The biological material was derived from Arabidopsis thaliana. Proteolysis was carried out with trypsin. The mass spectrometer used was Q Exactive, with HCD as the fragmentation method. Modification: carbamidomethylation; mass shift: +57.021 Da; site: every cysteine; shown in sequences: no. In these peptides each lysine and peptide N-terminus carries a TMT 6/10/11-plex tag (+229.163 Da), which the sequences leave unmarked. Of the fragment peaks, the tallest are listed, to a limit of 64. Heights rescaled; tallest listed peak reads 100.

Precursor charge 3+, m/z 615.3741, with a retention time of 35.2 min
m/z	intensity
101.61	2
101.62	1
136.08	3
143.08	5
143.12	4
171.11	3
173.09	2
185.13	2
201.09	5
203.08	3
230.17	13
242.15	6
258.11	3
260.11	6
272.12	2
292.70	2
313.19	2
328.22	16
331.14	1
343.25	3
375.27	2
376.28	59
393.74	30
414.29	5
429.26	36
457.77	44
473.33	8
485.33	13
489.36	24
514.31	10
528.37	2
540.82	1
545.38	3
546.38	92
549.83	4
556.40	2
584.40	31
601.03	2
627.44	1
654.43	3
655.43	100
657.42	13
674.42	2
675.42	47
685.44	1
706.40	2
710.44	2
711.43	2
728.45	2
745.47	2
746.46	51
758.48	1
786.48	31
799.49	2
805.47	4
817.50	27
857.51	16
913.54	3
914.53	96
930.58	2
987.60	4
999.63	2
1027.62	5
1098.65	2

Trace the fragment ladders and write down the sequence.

The 3+ precursor ion, m/z 615.3741, has neutral mass 1843.100 Da.

The y ions, taken from the C-terminus, build up from water plus a proton (19.018):
y1 376.28: +357.26 = K(+229.16)
y2 489.36: +113.08 = L/I
y3 546.38: +57.02 = G
y4 675.42: +129.04 = E
y5 746.46: +71.04 = A
y6 817.50: +71.04 = A
y7 930.58: +113.08 = L/I
y8 987.60: +57.02 = G
MH+ - last y ion: 856.51 = unidentified residues

b ions read from the N-terminal end; the starting point is a proton (1.007):
b1 343.25: +342.24 = L/I with the terminal +229.16
b2 414.29: +71.04 = A
b3 485.33: +71.04 = A
b4 584.40: +99.07 = V
b5 655.43: +71.03 = A
b6 786.48: +131.05 = M
b7 857.51: +71.03 = A
b8 914.53: +57.02 = G
b9 1027.62: +113.09 = L/I
b10 1098.65: +71.03 = A

The matched peptide reads LAAVAMAGLAAEGLK and has a calculated mass of 1843.101 Da. Note that the steps do not separate L from I.

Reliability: almost certain
Ions assigned: 143.08 -> AA internal, 143.12 -> AV-CO internal, 171.11 -> AV internal, 173.09 -> AE-CO internal, 185.13 -> LA internal, 201.09 -> AE internal, 203.08 -> AM internal, 230.17 -> tag ion, 242.15 -> AAV internal, 258.11 -> AEG internal, 260.11 -> MAG internal, 272.12 -> AAE internal, 313.19 -> AAVA internal, 331.14 -> AMAG internal, 343.25 -> b1+, 376.28 -> y1+, 414.29 -> b2+, 485.33 -> b3+, 489.36 -> y2+, 528.37 -> y3-H2O+, 546.38 -> y3+, 556.40 -> a4+, 584.40 -> b4+, 627.44 -> a5+, 655.43 -> b5+, 675.42 -> y4+, 728.45 -> y5-H2O+, 746.46 -> y5+, 758.48 -> a6+, 786.48 -> b6+, 799.49 -> y6-H2O+, 817.50 -> y6+, 857.51 -> b7+, 914.53 -> b8+, 930.58 -> y7+, 987.60 -> y8+, 999.63 -> a9+, 1027.62 -> b9+, 1098.65 -> b10+